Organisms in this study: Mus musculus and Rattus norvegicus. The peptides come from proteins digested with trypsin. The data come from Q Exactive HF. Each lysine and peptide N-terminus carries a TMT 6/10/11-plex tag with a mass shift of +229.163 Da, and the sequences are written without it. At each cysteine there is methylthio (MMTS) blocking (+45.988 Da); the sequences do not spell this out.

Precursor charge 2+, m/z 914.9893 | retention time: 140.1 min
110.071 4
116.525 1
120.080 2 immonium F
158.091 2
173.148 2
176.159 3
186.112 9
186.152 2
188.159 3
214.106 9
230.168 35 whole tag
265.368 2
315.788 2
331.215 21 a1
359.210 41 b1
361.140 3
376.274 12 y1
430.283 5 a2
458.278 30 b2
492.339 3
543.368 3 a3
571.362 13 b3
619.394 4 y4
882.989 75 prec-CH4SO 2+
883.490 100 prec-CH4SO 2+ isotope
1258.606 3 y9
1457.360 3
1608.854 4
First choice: EVIFSM[Oxidation]EEGSVK
P(correct): 90%
Mass error: -2.9 ppm | Bonds covered: 5 of 11 | Observed mass: 1827.964 Da